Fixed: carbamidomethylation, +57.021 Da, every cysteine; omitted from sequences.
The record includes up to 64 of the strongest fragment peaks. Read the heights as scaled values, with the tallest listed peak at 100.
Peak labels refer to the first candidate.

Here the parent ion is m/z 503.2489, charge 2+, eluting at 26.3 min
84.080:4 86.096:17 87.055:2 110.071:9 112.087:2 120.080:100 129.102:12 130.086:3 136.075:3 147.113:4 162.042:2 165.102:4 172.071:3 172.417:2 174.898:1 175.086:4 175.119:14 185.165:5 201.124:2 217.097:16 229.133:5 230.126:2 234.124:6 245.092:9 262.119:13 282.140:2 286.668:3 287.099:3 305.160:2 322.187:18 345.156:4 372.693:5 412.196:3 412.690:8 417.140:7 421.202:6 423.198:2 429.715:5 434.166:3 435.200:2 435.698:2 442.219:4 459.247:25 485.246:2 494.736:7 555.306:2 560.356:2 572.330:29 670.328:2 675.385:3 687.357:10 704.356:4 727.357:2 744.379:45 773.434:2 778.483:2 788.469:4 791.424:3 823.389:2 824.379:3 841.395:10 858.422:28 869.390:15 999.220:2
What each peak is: 175.119: y1 +R; 322.187: y2 +F; 459.247: y3 +H; 572.330: y4 +I; 286.668: y4^2; 687.357: y5 +D; 744.379: y6 +G; 372.693: y6^2; 858.422: y7 +N; 429.715: y7^2; 262.119: b2 +FN; 434.166: b4 +GD; 305.160: y2-17; 442.219: y3-17; 555.306: y4-17; 670.328: y5-17; 727.357: y6-17; 841.395: y7-17; 421.202: y7-17^2; 245.092: b2-17; 417.140: b4-17; 234.124: a2; 494.736: precursor-17^2; 172.071: int. NG; 287.099: int. NGD; 423.198: int. GDIH; 86.096: L/I immonium; 87.055: N immonium; 110.071: H immonium; 112.087: R-17 immonium; 120.080: F immonium
Peptide call: FNGDIHFR [99%]
Modifications: none | Precursor mass error: +0.4 ppm | Matched intensity: 75% | Bond coverage: 7 of 7 | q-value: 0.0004 | Observed mass: 1004.483 Da

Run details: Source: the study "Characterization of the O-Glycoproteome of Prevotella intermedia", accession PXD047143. The sample material stems from Prevotella intermedia ATCC 25611 = DSM 20706. Conditions of this sample: strain: ATCC 25611. The digestion used trypsin. Spectrometer: Orbitrap Fusion Lumos.